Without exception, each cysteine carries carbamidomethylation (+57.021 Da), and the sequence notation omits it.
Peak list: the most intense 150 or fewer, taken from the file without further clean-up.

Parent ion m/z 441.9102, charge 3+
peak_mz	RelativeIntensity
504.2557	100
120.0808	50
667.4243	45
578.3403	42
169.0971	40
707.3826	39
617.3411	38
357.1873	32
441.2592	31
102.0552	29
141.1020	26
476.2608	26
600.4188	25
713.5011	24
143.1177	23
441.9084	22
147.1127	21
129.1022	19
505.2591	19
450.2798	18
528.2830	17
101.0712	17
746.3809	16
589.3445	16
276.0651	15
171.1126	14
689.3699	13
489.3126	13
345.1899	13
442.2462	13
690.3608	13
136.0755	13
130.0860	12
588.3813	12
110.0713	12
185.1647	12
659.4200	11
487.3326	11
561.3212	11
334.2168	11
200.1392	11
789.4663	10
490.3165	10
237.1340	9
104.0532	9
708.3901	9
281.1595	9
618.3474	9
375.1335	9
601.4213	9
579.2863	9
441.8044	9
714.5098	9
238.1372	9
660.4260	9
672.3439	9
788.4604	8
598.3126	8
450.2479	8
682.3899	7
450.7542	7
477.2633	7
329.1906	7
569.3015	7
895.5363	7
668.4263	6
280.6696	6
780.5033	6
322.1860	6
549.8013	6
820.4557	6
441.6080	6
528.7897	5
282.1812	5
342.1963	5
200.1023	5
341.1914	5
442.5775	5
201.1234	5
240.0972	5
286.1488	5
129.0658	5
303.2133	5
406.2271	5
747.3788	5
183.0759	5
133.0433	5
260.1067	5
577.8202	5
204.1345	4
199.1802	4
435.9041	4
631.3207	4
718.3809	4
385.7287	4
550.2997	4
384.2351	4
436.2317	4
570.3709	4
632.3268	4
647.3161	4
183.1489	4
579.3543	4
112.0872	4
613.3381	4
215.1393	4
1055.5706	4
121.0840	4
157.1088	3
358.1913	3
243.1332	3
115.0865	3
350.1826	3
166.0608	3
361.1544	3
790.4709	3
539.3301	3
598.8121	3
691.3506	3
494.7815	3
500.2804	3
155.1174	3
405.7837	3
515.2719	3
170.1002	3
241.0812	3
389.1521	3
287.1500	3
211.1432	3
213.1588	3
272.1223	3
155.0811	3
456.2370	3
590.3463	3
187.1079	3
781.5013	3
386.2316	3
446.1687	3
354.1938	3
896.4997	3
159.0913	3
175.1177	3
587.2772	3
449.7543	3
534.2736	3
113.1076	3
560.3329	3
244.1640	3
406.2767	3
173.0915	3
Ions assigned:
  147.1127 y1
  303.2133 y2
  450.2798 y3
  578.3403 y4
  707.3826 y5
  354.1938 y5(2+)
  286.1488 b2
  357.1873 b3
  504.2557 b4
  617.3411 b5
  746.3809 b6
  129.1022 y1-18
  130.0860 y1-17
  560.3329 y4-18
  281.1595 y4-17(2+)
  689.3699 y5-18
  690.3608 y5-17
  345.1899 y5-18(2+)
  329.1906 a3
  476.2608 a4
  589.3445 a5
  435.9041 prec-18(3+)
  436.2317 prec-17(3+)
  441.9084 prec(3+)
  101.0712 Imm-Q
  102.0552 Imm-E
  112.0872 Imm-R-17
  120.0808 Imm-F
  121.0840 Imm-F M+1
  358.1913 b3 M+1
  442.2462 prec(3+) M+1
  442.5775 prec(3+) M+2
  477.2633 a4 M+1
  505.2591 b4 M+1
  590.3463 a5 M+1
  618.3474 b5 M+1
  708.3901 y5 M+1
  747.3788 b6 M+1
Proposed peptide: REAFLEQFRK, 0.99
Mods: none
Elemental formula: C60H94N18O16
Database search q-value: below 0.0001
Source protein: Tubulin gamma-1 chain (TUBG1, P23258)
Residues: 401-410
Species: Homo sapiens
Order taken from the database: R1-E2
Further peaks fit a co-eluting peptide: NIRMMQAQEAVSRVK (4+, m/z 440.99): b3 384.2351, y4 489.3126, b4 515.2719, y5 588.3813, y6 659.4200, y7 788.4604

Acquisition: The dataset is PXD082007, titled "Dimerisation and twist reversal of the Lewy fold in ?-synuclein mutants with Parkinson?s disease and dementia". The sample was sourced from Homo sapiens. The sample: material: brain; extract: sarkosyl-insoluble fraction; clinical group: Parkinson's disease; method: label-free LC-MS/MS, Q Exactive Plus. Digestion: trypsin. Fragmentation mode: HCD.